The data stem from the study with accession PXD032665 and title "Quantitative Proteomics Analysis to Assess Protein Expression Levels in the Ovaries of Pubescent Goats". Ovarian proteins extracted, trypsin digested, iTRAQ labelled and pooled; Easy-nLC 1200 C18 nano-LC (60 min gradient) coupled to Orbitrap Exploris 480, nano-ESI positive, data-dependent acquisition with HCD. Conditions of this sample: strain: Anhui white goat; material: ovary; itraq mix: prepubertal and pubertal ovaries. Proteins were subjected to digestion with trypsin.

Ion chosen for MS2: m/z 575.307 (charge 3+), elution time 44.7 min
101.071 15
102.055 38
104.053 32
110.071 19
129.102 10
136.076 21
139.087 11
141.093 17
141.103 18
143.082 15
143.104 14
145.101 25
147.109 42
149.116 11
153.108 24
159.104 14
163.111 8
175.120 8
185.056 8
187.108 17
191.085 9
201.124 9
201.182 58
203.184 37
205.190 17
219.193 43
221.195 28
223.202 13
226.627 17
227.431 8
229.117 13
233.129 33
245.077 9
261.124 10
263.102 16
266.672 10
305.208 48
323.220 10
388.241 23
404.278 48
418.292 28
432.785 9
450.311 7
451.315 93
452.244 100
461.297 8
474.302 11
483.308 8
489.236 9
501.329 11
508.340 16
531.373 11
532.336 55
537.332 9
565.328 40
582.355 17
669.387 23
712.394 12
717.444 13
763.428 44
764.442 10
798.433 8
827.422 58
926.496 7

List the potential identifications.
  (itraq8)-M(ox)IFDVESMK(itraq8) [0.99]

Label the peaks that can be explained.
102.055 immonium E, 104.053 immonium M, 305.208 cleaved tag, 451.315 y1, 452.244 b1, 501.329 b2-64, 537.332 a2, 565.328 b2, 582.355 y2, 669.387 y3, 712.394 b3, 763.428 b4-64, 798.433 y4, 827.422 b4, 926.496 b5

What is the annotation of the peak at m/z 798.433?
The peak at m/z 798.433 is the ion y4, which here means the last 4 residues (ESMK), charge 1+.

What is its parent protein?
Poly [ADP-ribose] polymerase (PARP1, A0A452F3P4), residues 677 to 685 (shared; other genes: 2).

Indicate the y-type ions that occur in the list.
y1, y2, y3 and y4.

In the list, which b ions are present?
b1, b2, b3, b4 and b5.